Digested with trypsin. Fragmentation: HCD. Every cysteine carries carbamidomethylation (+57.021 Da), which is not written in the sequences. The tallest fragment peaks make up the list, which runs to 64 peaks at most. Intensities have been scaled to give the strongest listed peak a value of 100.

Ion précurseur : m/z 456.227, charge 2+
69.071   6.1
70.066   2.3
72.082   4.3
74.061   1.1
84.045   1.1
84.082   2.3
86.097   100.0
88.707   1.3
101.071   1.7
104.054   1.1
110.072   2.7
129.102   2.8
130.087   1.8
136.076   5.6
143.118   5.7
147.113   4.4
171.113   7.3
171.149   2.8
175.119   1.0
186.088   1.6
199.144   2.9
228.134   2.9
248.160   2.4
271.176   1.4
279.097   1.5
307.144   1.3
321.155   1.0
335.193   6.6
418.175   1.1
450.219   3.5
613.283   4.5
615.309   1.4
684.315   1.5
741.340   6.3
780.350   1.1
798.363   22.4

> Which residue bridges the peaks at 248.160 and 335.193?
The gap amounts to 87.033; the matching residue is serine (S) at residue mass 87.032.

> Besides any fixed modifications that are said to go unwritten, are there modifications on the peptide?
No.

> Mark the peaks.
147.113 (y1 +K), 248.160 (y2 +T), 335.193 (y3 +S), 450.219 (y4 +D), 613.283 (y5 +Y), 307.144 (y5(2+)), 684.315 (y6 +A), 741.340 (y7 +G), 798.363 (y8 +G), 171.113 (b2 +IG), 228.134 (b3 +G), 129.102 (y1-H2O), 130.087 (y1-NH3), 780.350 (y8-H2O), 143.118 (a2), 186.088 (GGA internal), 279.097 (YD internal), 74.061 (imm T), 84.082 (imm K-NH3), 86.097 (imm L/I), 136.076 (imm Y)

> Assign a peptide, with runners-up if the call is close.
IGGAYDSTK
Confidence in the match: secure

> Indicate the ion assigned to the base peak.
At m/z 86.097 the ion is imm L/I, which denotes the immonium ion of leucine or isoleucine.

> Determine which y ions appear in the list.
y1, y2, y3, y4, y5, y6, y7 and y8.

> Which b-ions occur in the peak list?
b2 and b3.